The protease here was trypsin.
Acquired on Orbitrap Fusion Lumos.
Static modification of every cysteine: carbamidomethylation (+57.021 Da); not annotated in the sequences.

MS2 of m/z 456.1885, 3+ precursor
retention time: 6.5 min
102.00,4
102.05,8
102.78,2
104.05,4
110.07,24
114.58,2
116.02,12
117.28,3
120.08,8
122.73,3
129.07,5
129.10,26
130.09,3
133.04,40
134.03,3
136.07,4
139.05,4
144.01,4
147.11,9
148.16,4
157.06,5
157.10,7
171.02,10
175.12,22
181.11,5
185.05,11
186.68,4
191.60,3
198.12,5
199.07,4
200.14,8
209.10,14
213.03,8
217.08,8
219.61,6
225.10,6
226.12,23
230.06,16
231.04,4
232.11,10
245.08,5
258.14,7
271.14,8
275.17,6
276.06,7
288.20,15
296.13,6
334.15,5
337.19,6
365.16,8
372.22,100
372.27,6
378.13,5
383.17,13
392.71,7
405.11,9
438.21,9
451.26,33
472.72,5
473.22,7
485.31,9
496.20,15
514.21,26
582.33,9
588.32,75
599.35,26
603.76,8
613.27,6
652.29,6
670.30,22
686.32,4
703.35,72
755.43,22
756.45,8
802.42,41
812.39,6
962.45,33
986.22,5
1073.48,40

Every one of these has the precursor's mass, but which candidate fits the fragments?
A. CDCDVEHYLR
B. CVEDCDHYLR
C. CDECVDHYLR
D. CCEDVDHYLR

C, i.e. CDECVDHYLR.

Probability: 0.99
Annotation: 588.32 is y(4)+, 703.35 is y(5)+, 802.42 is y(6)+, 133.04 is a(1)+, 1073.48 is y(8)-H2O+, 962.45 is y(7)+, 451.26 is y(3)+, 110.07 is imm(H), 175.12 is y(1)+, 288.20 is y(2)+, 405.11 is b(3)+, 217.08 is int. DE-CO, 102.05 is imm(E), 603.76 is y(9)++, 276.06 is b(2)+, 392.71 is y(6)-H2O++, 473.22 is y(7)-NH3++, 472.72 is y(7)-H2O++, 245.08 is int. DE, 686.32 is y(5)-NH3+, 136.07 is imm(Y)